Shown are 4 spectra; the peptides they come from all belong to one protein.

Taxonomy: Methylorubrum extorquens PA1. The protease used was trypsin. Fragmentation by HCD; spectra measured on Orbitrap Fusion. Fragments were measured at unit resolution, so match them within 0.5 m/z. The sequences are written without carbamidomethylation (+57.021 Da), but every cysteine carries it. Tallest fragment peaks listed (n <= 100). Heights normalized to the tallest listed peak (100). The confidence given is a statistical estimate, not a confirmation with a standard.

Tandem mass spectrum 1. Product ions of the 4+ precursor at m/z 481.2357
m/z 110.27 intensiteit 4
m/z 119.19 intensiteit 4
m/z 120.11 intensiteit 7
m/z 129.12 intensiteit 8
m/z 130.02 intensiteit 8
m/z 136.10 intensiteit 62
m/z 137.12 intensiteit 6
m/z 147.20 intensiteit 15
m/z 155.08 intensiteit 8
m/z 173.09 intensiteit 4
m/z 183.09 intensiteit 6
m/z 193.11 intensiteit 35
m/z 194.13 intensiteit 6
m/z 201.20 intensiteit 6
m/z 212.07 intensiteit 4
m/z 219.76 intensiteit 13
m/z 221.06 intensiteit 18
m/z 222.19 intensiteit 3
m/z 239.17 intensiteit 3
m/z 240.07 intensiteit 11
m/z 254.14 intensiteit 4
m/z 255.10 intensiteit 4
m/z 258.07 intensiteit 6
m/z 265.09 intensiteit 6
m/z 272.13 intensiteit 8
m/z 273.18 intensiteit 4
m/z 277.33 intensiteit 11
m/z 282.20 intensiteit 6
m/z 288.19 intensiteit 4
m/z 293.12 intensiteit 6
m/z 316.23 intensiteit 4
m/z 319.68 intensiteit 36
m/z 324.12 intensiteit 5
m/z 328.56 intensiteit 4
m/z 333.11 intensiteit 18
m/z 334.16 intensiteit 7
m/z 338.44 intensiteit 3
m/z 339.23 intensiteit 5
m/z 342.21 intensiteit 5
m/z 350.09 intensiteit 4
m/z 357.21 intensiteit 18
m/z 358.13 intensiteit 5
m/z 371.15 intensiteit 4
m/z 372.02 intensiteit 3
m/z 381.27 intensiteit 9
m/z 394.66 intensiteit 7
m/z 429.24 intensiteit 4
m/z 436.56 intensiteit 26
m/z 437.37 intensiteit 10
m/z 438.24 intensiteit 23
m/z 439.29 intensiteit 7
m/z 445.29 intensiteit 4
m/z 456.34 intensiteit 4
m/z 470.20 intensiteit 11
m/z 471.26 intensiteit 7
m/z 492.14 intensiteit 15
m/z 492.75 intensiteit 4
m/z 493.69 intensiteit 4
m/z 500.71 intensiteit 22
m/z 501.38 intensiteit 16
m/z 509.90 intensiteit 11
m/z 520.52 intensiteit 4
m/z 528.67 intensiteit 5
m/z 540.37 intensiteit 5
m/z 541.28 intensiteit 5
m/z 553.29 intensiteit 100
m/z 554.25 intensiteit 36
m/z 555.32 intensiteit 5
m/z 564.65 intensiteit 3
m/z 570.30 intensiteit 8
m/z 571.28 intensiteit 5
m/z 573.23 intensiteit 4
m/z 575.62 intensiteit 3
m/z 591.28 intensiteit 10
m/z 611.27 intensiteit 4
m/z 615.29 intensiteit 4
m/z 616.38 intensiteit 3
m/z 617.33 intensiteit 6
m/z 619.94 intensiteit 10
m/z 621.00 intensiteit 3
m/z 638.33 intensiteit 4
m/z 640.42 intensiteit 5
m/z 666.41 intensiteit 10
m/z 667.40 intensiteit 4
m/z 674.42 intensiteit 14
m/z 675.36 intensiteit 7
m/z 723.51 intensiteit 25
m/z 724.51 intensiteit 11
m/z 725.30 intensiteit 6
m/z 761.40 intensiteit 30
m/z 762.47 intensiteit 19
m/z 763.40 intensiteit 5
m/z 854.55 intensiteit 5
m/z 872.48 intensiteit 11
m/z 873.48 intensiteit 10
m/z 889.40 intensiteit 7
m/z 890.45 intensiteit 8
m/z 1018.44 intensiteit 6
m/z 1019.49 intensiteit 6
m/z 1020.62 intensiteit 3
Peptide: EAVRDIGYEQSGFHWK
How sure: 99%
Explained peaks: 120.11 = imm. F | 129.12 = y1-H2O | 136.10 = imm. Y | 147.20 = y1 | 173.09 = a2 | 201.20 = b2 | 272.13 = a3 | 282.20 = b3-H2O | 333.11 = y2 | 381.27 = y6^2 | 438.24 = b4-H2O | 456.34 = b4 | 470.20 = y3 | 509.90 = y8^2 | 553.29 = b5-H2O | 554.25 = b5-H2O iso1 | 591.28 = y9^2 | 617.33 = y4 | 619.94 = y10^2 | 666.41 = b6-H2O | 674.42 = y5 | 675.36 = y5 iso1 | 723.51 = b7-H2O | 724.51 = b7-H2O iso1 | 761.40 = y6 | 762.47 = y6 iso1 | 872.48 = y7-NH3 | 889.40 = y7 | 1018.44 = y8

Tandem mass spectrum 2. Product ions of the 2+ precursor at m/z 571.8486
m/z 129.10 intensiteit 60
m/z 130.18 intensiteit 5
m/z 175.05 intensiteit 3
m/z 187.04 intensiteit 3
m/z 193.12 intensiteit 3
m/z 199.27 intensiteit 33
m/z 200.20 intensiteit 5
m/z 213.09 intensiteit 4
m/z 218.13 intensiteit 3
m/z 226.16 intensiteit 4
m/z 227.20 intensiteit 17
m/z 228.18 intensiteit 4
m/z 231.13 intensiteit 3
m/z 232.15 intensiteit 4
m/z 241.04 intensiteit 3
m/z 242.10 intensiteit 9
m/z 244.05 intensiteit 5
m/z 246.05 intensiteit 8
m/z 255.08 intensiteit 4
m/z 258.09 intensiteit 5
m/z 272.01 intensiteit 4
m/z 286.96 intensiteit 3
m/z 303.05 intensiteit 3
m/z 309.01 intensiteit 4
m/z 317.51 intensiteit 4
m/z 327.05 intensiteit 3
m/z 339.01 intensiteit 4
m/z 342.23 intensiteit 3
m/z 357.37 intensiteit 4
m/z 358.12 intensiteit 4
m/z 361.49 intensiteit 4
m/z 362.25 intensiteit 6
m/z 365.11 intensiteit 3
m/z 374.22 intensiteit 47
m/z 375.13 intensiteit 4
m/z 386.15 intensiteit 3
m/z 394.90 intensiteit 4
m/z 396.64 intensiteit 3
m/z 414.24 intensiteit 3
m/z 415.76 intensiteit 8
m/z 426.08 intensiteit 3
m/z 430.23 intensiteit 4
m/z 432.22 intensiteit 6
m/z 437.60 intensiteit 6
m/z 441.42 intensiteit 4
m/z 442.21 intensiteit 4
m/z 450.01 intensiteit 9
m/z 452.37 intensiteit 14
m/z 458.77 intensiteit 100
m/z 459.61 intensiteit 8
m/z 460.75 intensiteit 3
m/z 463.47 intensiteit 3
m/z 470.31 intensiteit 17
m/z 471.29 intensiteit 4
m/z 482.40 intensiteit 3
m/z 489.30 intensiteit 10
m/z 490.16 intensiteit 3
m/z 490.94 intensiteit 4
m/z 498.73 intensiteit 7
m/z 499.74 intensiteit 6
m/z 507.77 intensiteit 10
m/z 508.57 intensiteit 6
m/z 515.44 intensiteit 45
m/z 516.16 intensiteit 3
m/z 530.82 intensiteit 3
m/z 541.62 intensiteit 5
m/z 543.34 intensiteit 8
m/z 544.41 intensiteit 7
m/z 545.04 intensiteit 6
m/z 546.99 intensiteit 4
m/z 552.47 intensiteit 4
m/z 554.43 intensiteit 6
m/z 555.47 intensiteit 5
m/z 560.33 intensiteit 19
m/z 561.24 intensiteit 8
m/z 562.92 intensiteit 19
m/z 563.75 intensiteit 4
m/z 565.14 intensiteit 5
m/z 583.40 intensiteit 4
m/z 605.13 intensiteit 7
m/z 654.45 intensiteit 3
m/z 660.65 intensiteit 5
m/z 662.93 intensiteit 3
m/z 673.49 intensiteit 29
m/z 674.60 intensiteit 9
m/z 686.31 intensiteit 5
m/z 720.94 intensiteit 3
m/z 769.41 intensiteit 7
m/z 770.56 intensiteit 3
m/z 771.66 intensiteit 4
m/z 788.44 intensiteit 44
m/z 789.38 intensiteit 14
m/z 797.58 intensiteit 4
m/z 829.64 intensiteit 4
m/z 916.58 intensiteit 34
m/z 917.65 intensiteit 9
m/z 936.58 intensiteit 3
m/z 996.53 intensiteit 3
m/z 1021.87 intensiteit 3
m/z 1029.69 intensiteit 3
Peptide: ILKDLADARK
How sure: 99%
Explained peaks: 129.10 = y1-H2O | 199.27 = a2 | 227.20 = b2 | 374.22 = y3 | 375.13 = y3 iso1 | 450.01 = y8-H2O^2 | 452.37 = b4-H2O | 458.77 = y8^2 | 470.31 = b4 | 489.30 = y4 | 490.16 = y4 iso1 | 515.44 = y9^2 | 543.34 = y5-NH3 | 560.33 = y5 | 561.24 = y5 iso1 | 562.92 = p-H2O^2 | 583.40 = b5 | 654.45 = b6 | 673.49 = y6 | 674.60 = y6 iso1 | 769.41 = b7 | 770.56 = b7 iso1 | 788.44 = y7 | 789.38 = y7 iso1 | 916.58 = y8 | 917.65 = y8 iso1 | 996.53 = b9 | 1029.69 = y9

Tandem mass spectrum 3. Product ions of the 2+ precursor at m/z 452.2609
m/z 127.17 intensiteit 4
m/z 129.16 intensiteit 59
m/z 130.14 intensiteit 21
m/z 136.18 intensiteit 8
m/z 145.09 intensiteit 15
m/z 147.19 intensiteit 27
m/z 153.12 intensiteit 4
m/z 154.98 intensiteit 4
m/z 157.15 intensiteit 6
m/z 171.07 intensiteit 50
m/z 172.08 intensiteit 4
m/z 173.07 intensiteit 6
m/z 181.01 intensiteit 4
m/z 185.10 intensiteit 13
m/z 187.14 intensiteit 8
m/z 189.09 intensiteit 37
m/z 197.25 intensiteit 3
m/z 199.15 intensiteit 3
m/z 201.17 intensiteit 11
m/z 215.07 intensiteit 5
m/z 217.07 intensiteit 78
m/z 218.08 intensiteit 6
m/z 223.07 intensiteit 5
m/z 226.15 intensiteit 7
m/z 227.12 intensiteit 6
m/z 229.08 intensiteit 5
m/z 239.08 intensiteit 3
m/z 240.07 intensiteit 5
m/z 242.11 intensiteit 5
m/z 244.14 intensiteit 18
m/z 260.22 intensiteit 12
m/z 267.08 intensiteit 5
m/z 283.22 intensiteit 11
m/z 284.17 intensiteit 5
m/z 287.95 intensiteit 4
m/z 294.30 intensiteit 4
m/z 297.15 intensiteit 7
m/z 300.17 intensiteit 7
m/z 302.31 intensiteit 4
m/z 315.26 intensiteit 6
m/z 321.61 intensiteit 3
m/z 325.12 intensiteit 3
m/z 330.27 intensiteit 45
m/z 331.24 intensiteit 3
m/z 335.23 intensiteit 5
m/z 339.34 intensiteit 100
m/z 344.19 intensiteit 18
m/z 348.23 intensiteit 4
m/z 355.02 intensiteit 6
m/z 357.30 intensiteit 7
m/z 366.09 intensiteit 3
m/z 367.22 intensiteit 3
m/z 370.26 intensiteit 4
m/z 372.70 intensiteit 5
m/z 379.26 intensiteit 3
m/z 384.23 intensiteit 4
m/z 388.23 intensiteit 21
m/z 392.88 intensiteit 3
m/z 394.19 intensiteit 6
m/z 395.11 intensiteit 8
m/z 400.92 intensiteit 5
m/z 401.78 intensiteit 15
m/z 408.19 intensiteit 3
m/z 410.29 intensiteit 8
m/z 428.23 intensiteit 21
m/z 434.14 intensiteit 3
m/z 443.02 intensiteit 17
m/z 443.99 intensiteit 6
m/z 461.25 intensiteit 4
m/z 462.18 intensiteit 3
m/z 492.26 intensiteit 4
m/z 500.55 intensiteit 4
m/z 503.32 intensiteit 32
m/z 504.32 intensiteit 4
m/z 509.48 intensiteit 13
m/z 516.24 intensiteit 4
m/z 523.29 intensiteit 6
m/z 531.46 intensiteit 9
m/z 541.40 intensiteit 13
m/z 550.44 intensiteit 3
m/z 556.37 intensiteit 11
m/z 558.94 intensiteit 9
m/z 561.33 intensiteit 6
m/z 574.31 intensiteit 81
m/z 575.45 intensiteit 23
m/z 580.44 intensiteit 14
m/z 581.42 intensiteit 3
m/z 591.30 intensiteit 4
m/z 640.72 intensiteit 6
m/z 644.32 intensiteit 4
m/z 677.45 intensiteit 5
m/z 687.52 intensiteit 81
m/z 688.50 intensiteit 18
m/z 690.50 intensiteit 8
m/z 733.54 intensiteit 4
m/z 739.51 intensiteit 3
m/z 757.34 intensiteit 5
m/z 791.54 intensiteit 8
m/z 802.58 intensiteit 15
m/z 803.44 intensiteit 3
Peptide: TDLADKLK
How sure: 99%
Explained peaks: 129.16 = y1-H2O | 147.19 = y1 | 189.09 = a2 | 199.15 = b2-H2O | 217.07 = b2 | 260.22 = y2 | 330.27 = b3 | 344.19 = y6^2 | 388.23 = y3 | 401.78 = y7^2 | 503.32 = y4 | 504.32 = y4 iso1 | 516.24 = b5 | 556.37 = y5-H2O | 574.31 = y5 | 575.45 = y5 iso1 | 644.32 = b6 | 687.52 = y6 | 688.50 = y6 iso1 | 739.51 = b7-H2O | 802.58 = y7 | 803.44 = y7 iso1

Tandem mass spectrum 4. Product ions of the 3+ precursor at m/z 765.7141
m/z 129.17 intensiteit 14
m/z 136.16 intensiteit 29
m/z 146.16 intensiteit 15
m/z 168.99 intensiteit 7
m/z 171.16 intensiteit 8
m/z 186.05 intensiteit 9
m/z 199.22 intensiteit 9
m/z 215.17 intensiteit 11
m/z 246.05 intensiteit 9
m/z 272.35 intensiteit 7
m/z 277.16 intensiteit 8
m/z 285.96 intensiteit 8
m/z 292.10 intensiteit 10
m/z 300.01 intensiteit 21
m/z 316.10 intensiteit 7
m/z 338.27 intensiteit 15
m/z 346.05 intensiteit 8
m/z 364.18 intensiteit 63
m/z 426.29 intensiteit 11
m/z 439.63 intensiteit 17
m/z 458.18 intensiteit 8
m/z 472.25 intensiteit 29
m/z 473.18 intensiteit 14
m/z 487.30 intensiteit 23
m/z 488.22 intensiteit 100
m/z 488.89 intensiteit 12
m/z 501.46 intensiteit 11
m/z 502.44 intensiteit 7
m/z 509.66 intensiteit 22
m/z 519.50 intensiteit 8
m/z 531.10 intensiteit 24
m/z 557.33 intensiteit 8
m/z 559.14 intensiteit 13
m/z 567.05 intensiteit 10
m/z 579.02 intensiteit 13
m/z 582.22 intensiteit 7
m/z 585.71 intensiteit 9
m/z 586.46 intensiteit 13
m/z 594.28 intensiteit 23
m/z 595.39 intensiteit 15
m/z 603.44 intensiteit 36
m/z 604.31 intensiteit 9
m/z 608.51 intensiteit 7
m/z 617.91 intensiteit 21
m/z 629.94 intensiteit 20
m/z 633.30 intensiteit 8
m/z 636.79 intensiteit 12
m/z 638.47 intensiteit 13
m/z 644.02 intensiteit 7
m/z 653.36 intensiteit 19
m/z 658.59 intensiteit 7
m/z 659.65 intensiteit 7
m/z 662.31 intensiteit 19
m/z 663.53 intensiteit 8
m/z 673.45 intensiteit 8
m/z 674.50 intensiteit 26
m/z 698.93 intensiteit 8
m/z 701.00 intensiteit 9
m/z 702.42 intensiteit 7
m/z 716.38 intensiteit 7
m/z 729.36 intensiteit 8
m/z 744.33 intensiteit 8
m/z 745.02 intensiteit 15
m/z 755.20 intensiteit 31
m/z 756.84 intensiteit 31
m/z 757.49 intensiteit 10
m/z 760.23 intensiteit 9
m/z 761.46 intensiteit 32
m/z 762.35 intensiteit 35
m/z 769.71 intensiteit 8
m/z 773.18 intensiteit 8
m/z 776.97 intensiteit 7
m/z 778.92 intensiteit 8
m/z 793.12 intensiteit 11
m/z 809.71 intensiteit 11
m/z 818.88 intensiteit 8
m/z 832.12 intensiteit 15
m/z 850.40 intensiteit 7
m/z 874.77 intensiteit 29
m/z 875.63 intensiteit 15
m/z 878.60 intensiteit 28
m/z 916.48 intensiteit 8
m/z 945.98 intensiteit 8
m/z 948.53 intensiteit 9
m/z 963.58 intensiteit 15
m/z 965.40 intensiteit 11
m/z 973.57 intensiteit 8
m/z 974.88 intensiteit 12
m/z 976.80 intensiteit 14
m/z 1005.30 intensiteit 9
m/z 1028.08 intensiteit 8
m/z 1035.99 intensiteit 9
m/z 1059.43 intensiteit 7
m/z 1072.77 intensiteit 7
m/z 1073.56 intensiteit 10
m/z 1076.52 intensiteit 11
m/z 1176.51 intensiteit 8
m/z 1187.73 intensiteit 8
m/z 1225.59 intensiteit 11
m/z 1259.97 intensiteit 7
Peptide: VSDRISDTVVDAYLSAMPEAR
How sure: 99%
Explained peaks: 136.16 = imm. Y | 458.18 = b4 | 472.25 = y4 | 487.30 = b9^2 | 519.50 = y9^2 | 603.44 = y5 | 604.31 = y5 iso1 | 629.94 = b12^2 | 658.59 = b6 | 662.31 = y12^2 | 674.50 = y6 | 761.46 = y7 | 762.35 = y14^2 | 874.77 = y8 or b8 | 973.57 = b9 | 1072.77 = b10 | 1187.73 = b11

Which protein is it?
S-adenosylmethionine synthase (metK, A9W731).

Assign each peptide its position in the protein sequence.
VSDRISDTVVDAYLSAMPEAR (21-41), EAVRDIGYEQSGFHWK (76-91), ILKDLADARK (148-157), TDLADKLK (381-388).

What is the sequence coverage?
Covered residues: 55/391 (14%).